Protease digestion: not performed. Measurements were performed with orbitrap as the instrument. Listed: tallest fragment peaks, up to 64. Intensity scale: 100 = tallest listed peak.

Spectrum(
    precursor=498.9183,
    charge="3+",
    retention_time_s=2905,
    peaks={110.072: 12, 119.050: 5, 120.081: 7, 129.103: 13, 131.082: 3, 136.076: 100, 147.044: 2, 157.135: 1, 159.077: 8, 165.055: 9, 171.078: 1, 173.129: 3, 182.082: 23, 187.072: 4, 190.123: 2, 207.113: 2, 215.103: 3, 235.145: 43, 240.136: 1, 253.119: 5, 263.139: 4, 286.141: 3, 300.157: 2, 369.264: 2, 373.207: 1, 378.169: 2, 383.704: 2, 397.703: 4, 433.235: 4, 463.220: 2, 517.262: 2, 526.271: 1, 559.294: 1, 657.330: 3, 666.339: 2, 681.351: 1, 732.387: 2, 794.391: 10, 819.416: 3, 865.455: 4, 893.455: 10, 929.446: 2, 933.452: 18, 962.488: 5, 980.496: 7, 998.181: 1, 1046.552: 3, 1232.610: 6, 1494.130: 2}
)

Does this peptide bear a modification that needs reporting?
None to report.

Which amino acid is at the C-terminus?
Y, that is, tyrosine.

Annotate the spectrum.
182.082 y1 +Y, 253.119 y2 +A, 732.387 y6, 819.416 y7 +S, 933.452 y8 +N, 1046.552 y9 +I, 559.294 y10++ +A, 1232.610 y11 +D, 666.339 y12++ +V, 263.139 b2 +YV, 378.169 b3 +D, 657.330 b12++, 235.145 a2, 131.082 internal-SA-CO, 159.077 internal-SA, 187.072 internal-DA, 215.103 internal-VD, 286.141 internal-VDA, 300.157 internal-DAI, 110.072 imm H, 136.076 imm Y

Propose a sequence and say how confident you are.
YVDAINSRHVSAY (firm, 99%)

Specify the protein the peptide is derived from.
Filamin-C (FLNC, Q14315), residues 1853 to 1865.

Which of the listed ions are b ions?
b2, b3 and b12.